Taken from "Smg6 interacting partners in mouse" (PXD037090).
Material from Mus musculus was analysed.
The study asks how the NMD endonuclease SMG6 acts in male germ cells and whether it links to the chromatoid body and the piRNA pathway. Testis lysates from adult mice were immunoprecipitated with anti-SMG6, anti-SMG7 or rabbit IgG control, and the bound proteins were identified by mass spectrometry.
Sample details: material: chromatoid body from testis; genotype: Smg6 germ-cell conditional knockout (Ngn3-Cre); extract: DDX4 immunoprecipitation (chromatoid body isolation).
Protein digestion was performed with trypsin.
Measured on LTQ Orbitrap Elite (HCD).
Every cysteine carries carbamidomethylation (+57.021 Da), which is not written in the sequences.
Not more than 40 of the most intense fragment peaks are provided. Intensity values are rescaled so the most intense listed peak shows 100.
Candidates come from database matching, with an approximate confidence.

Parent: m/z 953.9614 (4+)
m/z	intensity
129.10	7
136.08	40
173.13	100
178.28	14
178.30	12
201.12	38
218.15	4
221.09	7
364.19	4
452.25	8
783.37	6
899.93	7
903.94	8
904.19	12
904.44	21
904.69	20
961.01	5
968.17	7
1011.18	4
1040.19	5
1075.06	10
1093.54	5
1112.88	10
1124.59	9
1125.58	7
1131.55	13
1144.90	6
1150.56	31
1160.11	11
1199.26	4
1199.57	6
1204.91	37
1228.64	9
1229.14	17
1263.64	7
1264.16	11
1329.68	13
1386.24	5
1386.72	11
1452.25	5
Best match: TVYGGGCSEMLMAHAVTQLANRTPGKEAVAMESFAK (90%)
Error: +0.3 ppm | Explained intensity: 83% | Bond coverage: 17 of 35 | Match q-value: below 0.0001 | Protein match: T-complex protein 1 subunit beta (Cct2, P80314) | Protein positions: 406-441 | Order taken from the database: T1-V2, T17-V29, A30-E32, S33-F34, A35-K36
Annotated peaks:
129.10  y1-H2O
136.08  imm. Y
173.13  a2
201.12  b2
218.15  y2
221.09  internal-YG
364.19  b3
452.25  y4
783.37  y7
903.94  y34++++
904.19  y34++++ isotope
904.44  y34++++ 2nd isotope
904.69  y34++++ 3rd isotope
968.17  y27+++
1011.18  y28+++
1040.19  y29+++
1075.06  y20++
1093.54  y30+++
1124.59  y21++
1131.55  y32+++
1150.56  y33+++
1160.11  y22++
1204.91  y34+++
1228.64  y23++
1229.14  y23++ isotope
1264.16  y24++
1329.68  y25++
1386.24  y26++